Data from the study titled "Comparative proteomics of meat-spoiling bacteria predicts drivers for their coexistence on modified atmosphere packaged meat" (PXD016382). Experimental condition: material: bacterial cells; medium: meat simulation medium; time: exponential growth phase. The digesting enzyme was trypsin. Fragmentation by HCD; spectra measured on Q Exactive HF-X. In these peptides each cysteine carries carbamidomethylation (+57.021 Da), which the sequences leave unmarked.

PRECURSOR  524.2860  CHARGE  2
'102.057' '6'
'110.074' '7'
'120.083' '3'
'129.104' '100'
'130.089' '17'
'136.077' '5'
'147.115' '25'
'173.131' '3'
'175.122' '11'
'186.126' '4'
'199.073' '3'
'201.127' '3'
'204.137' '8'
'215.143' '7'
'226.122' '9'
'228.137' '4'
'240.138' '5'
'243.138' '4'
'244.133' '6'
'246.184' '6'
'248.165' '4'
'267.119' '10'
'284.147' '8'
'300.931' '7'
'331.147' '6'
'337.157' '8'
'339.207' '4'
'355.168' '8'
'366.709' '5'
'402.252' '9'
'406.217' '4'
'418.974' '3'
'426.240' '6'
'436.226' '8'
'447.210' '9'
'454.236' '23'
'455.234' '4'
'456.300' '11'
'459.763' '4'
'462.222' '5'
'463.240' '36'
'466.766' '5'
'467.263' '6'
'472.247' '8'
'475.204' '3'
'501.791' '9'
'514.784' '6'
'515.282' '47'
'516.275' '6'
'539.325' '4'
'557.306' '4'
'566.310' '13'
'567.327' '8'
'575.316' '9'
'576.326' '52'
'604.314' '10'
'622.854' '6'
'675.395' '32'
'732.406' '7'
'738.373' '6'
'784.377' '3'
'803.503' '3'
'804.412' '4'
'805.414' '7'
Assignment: EDKVIGCVK, high
Modifications: only the fixed ones; Monoisotopic mass: 1046.5430 Da; Protein: DNA topoisomerase 4 subunit A (parC, A0A1D2L5Y2); Position in protein: 692-700; Measured neutral mass: 1046.557 Da
Fragment matches: {"a1": 102.06, "y1-H2O": 129.10, "y1-NH3": 130.09, "y1": 147.12, "int. DK": 244.13, "y2": 246.18, "int. IGC": 331.15, "b3-H2O": 355.17, "y7++": 402.25, "y3": 406.22, "b4-H2O": 454.24, "y8++": 459.76, "y4": 463.24, "b4": 472.25, "parent-H2O++": 515.28, "b5-H2O": 567.33, "y5": 576.33, "y6": 675.40, "b7-H2O": 784.38}